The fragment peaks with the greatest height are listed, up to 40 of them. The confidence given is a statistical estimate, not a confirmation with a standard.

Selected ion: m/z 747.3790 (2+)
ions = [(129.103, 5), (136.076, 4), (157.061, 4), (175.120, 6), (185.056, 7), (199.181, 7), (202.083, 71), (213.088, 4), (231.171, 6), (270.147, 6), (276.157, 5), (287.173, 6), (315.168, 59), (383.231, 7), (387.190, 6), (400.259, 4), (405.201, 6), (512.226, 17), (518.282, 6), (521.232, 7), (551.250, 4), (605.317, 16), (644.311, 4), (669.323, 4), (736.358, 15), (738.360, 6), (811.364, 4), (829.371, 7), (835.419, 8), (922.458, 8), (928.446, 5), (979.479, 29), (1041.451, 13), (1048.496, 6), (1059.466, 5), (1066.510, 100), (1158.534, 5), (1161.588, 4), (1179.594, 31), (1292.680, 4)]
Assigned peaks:
| m/z | ion |
|---|---|
| 129.103 | y1-H2O |
| 185.056 | b2-NH3 |
| 202.083 | b2 |
| 276.157 | y2 |
| 287.173 | a3 |
| 315.168 | b3 |
| 387.190 | y3-H2O |
| 405.201 | y3 |
| 518.282 | y4 |
| 605.317 | y5 |
| 736.358 | y6 |
| 835.419 | y7 |
| 922.458 | y8 |
| 979.479 | y9 |
| 1048.496 | y10-H2O |
| 1066.510 | y10 |
| 1161.588 | y11-H2O |
| 1179.594 | y11 |
| 1292.680 | y12 |
Possible sequences:
- SNLISGSVMSIEEK, probability 99%
PTMs: none
Error: -0.6 ppm
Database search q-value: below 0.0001
Precursor neutral mass: 1492.743 Da
Residues the ladder does not order: S1-N2, E13-K14

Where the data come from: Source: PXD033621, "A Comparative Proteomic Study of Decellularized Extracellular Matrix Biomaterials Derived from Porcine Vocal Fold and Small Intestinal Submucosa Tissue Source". The biological source of the sample is Sus scrofa. Protease used: trypsin. The experiment used Orbitrap Fusion as its mass spectrometer.